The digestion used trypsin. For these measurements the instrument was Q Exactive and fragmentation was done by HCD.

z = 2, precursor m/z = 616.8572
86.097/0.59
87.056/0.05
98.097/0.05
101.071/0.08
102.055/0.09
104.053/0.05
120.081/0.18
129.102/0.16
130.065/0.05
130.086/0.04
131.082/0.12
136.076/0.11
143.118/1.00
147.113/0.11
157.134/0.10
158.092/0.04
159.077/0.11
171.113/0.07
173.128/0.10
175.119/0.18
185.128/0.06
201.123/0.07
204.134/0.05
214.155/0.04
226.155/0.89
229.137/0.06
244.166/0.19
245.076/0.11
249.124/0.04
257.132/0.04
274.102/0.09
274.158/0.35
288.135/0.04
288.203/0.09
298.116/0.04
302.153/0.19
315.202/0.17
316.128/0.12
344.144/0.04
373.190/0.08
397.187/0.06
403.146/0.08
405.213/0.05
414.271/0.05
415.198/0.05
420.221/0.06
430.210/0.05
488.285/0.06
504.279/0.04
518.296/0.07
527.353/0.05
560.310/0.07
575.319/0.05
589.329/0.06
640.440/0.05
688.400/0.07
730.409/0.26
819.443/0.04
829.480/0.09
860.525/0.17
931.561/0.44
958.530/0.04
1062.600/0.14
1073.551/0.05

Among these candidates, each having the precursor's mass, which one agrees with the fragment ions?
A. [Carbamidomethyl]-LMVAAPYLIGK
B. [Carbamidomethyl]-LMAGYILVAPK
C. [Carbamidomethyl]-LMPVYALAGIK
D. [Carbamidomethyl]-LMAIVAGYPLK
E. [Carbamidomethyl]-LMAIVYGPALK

[Carbamidomethyl]-LMAGYILVAPK, candidate B.

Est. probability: 85%
Peaks accounted for:
  86.097 Imm-L/I
  104.053 Imm-M
  129.102 y1-H2O
  130.086 y1-NH3
  136.076 Imm-Y
  143.118 a1
  147.113 y1
  171.113 b1
  226.155 y2-H2O
  244.166 y2
  274.158 a2
  302.153 b2
  315.202 y3
  373.190 b3
  405.213 int AGYI
  414.271 y4
  430.210 b4
  527.353 y5
  640.440 y6
  819.443 b7
  860.525 y8
  931.561 y9
  1062.600 y10